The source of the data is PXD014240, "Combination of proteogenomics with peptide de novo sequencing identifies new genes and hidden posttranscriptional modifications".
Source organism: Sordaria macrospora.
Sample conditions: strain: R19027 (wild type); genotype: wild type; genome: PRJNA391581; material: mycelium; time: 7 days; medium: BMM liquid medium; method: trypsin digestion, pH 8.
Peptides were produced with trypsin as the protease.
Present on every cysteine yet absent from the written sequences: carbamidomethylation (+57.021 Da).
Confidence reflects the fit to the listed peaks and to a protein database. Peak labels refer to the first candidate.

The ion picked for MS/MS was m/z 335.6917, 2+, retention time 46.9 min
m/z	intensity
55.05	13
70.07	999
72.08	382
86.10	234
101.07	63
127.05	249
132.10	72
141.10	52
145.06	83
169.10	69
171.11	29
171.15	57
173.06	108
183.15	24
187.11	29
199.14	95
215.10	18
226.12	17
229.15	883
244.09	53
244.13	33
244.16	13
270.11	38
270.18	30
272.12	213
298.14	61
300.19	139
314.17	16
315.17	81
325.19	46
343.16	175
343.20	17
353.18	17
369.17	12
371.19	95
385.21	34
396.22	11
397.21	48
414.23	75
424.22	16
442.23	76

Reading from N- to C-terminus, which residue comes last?
Leucine or isoleucine, written L/I.

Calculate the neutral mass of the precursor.
669.369 Da [(m/z − 1.00728) × 2].

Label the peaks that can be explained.
132.10: y1 +L, 229.15: y2 +P, 300.19: y3 +A, 173.06: b2 +GD, 272.12: b3 +V, 371.19: b4 +V, 442.23: b5 +A, 353.18: b4-H2O, 424.22: b5-H2O, 145.06: a2, 244.13: a3, 343.20: a4, 414.23: a5, 141.10: internal AP-CO, 169.10: internal AP, 171.11: internal VA, 171.15: internal VV-CO, 187.11: internal DV-CO, 199.14: internal VV, 215.10: internal DV, 270.18: internal VVA, 314.17: internal DVV, 385.21: internal DVVA, 70.07: imm P, 72.08: imm V, 86.10: imm L/I

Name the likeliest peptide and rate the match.
GDVVAPL, 95%